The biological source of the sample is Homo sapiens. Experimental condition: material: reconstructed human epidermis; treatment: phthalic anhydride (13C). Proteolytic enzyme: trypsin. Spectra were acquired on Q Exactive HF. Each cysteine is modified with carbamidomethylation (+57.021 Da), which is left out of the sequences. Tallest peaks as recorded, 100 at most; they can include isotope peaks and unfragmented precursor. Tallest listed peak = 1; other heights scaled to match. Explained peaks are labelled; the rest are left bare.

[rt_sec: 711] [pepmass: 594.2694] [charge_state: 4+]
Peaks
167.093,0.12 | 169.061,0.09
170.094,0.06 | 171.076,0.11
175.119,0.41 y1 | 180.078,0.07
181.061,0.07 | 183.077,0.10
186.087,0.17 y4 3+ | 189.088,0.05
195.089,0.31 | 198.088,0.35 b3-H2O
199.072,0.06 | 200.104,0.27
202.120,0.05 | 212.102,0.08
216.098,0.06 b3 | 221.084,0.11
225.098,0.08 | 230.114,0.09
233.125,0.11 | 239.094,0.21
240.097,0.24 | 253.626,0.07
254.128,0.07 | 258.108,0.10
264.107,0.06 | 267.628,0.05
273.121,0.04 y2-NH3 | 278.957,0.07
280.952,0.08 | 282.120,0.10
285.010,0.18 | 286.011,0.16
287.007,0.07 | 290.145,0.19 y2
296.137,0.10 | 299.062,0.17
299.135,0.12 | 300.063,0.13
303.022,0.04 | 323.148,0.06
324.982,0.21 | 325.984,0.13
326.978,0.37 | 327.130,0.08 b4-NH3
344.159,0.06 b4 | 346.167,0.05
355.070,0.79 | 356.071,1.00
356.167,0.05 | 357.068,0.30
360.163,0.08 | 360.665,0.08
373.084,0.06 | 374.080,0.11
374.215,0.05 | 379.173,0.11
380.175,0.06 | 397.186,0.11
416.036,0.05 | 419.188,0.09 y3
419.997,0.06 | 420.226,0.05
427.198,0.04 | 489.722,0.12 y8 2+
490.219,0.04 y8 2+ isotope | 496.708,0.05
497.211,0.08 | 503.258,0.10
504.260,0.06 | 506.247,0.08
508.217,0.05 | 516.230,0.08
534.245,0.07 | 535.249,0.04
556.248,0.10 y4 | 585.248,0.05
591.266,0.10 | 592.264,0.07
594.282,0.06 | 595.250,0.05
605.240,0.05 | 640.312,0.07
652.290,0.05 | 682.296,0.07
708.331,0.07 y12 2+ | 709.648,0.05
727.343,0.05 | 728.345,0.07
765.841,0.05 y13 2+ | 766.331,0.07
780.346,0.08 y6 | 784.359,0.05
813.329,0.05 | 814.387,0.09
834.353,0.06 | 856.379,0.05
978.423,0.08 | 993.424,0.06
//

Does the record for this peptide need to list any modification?
Modifications to report: none.

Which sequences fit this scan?
GSAQEQSRDGSRHPTSHHEDR
Assignment confidence: confident

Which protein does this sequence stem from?
Filaggrin (FLG, P20930), residues 3565 to 3585.